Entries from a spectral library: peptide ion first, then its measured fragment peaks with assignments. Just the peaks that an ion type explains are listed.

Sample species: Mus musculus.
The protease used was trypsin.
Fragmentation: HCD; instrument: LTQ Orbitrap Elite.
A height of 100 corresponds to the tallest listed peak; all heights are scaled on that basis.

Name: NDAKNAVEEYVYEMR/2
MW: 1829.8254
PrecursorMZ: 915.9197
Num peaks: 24
136.076 20 immonium Y
158.092 13 y1-NH3
171.113 8 AV internal
175.119 42 y1
200.140 32 AK internal
230.078 46 b2
301.116 50 b3
306.161 33 y2
418.179 11 y3-NH3
435.204 12 y3
526.231 19 b5-NH3
543.258 28 b5
598.262 20 y4
614.303 12 b6
696.334 10 b7-NH3
765.875 15 y12²⁺
860.410 24 y6
907.428 15 prec-NH3²⁺
989.453 34 y7
1118.492 78 y8
1217.566 61 y9
1288.597 69 y10
1385.607 16 y11-NH3
1402.647 100 y11
Assignment confidence: very high, 99%

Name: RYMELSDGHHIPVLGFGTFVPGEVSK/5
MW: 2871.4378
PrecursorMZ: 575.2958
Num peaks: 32
120.081 87 immonium F
129.102 8 y1-H2O
173.128 12 LS-CO internal
177.102 4 GF-CO internal
201.123 11 LS internal
205.097 4 GF internal
229.118 7 EV internal
234.145 6 y2
284.124 14 PGE internal
308.669 42 y6²⁺
333.214 5 y3
383.194 10 VPGE internal
470.226 4 PGEVS internal
519.279 12 y5
569.290 9 b15³⁺
580.256 4 b4
613.775 18 b10²⁺
616.331 100 y6
637.322 5 b17³⁺
670.316 34 b11²⁺
715.398 5 y7
768.377 18 b13²⁺
824.918 15 b14²⁺
853.429 36 b15²⁺
895.399 5 b7
926.964 4 b16²⁺
927.465 7 b16²⁺ M+1
955.475 9 b17²⁺
955.976 12 b17²⁺ M+1
996.992 25 b18-H2O²⁺
1005.995 5 b18²⁺
1339.619 9 b11
Assignment confidence: very high, 99%

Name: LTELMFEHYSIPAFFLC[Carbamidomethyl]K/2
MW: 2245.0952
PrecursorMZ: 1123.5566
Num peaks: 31
120.081 40 immonium F
129.102 48 y1-H2O
136.076 35 immonium Y
147.113 24 y1
169.097 17 PA internal
197.129 19 b2-H2O
307.144 67 y2
316.165 16 PAF internal
326.172 27 b3-H2O
344.182 23 b3
420.227 28 y3
457.265 14 b4
567.295 36 y4
864.425 13 b7
882.451 100 y7
895.418 14 y14²⁺
973.473 14 a8
995.527 14 y8
1001.477 31 b8
1082.557 29 y9
1114.530 25 prec-H2O²⁺
1164.544 27 b9
1233.560 23 b10-H2O
1245.627 26 y10
1251.571 32 b10
1346.651 56 b11-H2O
1364.652 44 b11
1382.681 26 y11
1493.723 18 y12-H2O
1511.724 13 y12
1658.805 18 y13
Assignment confidence: very high, 99%